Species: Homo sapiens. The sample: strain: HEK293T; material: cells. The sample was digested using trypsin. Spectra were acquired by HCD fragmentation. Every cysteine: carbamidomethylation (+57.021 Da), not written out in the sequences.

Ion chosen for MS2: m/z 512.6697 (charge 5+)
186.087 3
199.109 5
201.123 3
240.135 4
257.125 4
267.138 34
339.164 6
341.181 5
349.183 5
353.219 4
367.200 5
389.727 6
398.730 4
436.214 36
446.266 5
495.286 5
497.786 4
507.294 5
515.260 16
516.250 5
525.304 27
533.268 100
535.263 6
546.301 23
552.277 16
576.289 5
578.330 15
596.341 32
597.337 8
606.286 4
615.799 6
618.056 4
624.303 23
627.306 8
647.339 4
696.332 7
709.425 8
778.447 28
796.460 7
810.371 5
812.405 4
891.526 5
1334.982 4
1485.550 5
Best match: TPAALAALSLTGSGTPPTAANYPSSSR
Conf.: fairly high
Elemental formula: C110H179N31O39 | Calculated monoisotopic mass: 2558.2976 Da | Explained intensity: 77% | Cleavages seen: 12 of 26 | From protein: Serine/arginine repetitive matrix protein 2 (SRRM2, Q9UQ35) | Protein's organism: Homo sapiens | Neutral mass: 2558.312 Da
Fragment ions:
186.087 3 internal-AN
199.109 5 b2
201.123 3 internal-LS
240.135 4 internal-PAA
257.125 4 internal-AAN
267.138 34 y5(2+)
339.164 6 none
341.181 5 b4
349.183 5 y3
353.219 4 internal-PAAL
367.200 5 internal-PPTA
389.727 6 none
398.730 4 none
436.214 36 y4
446.266 5 none
495.286 5 none
497.786 4 none
507.294 5 b6-18
515.260 16 y5-18
516.250 5 none
525.304 27 b6
533.268 100 y5
535.263 6 none
546.301 23 none
552.277 16 internal-PPTAAN
576.289 5 none
578.330 15 b7-18
596.341 32 b7
597.337 8 none
606.286 4 none
615.799 6 none
618.056 4 none
624.303 23 y12(2+)
627.306 8 none
647.339 4 none
696.332 7 y6
709.425 8 b8
778.447 28 b9-18
796.460 7 b9
810.371 5 y7
812.405 4 none
891.526 5 b10-18
1334.982 4 none
1485.550 5 none